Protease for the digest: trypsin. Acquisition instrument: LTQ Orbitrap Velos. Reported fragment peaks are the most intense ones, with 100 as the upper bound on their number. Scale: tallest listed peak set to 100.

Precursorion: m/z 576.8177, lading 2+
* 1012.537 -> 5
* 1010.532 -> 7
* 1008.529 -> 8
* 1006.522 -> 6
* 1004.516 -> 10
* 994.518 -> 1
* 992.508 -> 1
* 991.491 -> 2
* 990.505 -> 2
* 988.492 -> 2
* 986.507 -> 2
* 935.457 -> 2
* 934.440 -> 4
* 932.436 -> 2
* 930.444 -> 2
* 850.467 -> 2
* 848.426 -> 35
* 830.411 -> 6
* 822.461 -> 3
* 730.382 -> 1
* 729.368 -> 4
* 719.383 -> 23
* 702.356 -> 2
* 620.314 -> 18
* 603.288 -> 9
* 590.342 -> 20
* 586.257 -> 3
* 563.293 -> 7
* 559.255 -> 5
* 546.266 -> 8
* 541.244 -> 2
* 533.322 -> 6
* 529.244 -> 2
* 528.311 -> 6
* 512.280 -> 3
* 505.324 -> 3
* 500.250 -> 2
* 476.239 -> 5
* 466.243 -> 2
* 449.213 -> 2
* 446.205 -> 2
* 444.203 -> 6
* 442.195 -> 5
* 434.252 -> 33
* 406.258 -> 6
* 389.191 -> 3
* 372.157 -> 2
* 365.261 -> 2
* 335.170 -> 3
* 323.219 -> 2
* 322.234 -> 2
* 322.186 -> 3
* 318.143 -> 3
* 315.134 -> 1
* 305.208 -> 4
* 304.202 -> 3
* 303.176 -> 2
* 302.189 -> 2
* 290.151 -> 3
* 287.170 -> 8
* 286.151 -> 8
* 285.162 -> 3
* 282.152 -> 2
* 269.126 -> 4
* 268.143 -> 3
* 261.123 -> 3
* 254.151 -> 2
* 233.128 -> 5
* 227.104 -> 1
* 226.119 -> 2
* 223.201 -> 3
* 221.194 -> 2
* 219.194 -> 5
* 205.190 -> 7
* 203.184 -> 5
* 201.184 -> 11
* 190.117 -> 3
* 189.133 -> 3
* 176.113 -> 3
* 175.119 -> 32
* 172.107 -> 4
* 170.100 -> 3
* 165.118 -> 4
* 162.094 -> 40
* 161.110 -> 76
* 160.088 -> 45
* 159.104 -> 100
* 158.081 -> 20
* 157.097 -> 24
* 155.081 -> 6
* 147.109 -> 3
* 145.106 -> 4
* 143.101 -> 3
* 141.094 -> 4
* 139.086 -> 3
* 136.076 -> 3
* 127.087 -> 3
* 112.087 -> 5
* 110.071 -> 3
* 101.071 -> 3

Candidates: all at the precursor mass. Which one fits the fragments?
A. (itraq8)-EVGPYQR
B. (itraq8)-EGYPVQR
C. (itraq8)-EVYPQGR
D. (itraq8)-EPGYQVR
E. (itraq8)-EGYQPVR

A fits best. Matches among the b and y ions: 11 for A, 5 for B, 5 for C, 3 for D and 3 for E.

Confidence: 99%
Identified fragments: b1 434.252, y1 175.119, y6 719.383, b3 590.342, y5 620.314, y5-NH3 603.288, y2-NH3 286.151, y4-NH3 546.266, y4 563.293, b2 533.322, a1 406.258, immonium R-NH3 112.087, a5 822.461, immonium Q 101.071, internal GPY 318.143, a2 505.324, immonium Y 136.076, internal GPYQ 446.205, b5 850.467, y3-NH3 449.213, y2 303.176, y6-NH3 702.356, y4++ 282.152, y3 466.243, internal VGP 254.151